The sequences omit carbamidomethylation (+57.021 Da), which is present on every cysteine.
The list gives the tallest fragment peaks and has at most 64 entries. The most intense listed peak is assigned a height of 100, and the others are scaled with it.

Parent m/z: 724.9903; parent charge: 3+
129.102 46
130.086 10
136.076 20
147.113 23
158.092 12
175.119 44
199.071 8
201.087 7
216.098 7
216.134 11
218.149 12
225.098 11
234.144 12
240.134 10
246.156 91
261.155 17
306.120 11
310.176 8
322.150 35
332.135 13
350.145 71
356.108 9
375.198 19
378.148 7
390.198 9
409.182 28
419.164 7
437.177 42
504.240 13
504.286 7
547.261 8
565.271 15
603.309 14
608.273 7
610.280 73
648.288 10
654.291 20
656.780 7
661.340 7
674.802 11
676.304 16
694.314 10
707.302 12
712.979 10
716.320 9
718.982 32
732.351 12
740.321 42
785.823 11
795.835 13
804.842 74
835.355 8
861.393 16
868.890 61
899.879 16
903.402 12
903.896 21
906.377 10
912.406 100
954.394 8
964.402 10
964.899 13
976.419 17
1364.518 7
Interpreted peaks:
y1 175.119
y2 246.156
y3 375.198
y4 504.240
y5 603.309
y6 732.351
y7 861.393
y8 976.419
y10 2+ 610.280
y11 2+ 674.802
y12 2+ 740.321
y13 2+ 804.842
y14 2+ 868.890
y15 2+ 912.406
y16 3+ 654.291
b3 350.145
b4 437.177
b5 565.271
b6 694.314
b8 954.394
b11 2+ 656.780
b13 2+ 785.823
b14 2+ 835.355
b15 2+ 899.879
b16 2+ 964.402
y1-NH3 158.092
y13-H2O 2+ 795.835
y15-H2O 2+ 903.402
y15-NH3 2+ 903.896
b3-H2O 332.135
b4-H2O 419.164
b5-H2O 547.261
b6-H2O 676.304
a3 322.150
a4 409.182
parent-H2O 3+ 718.982
internal EA 201.087
internal SK 216.134
internal HS 225.098
b16 2+ isotope 964.899
Shortlist: {"(pyro)-QTHSKEMESRDEEVEEAR": "very strong"}
Modifications: cyclisation to pyroglutamate on the N-terminus; Calculated monoisotopic mass: 2171.9389 Da; Precursor mass error: +4.7 ppm; Share of listed intensity explained: 78%; Cleavages seen: 15 of 17; From protein: Unconventional myosin-XVIIIa (MYO18A, Q92614); Organism: Homo sapiens; Observed mass: 2171.949 Da; Residues the ladder does not order: Q1-T2, S9-R10

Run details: Species of origin: Homo sapiens. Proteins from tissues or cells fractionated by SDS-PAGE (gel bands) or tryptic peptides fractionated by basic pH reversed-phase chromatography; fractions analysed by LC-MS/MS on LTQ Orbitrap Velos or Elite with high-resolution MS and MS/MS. Conditions of this sample: clinical group: histologically normal; time: fetal; material: liver; extract: basic reversed-phase peptide fractionation; method: basic reversed-phase fractionation, LTQ Orbitrap Elite; fraction: 23. Enzyme: trypsin. Fragmentation by HCD.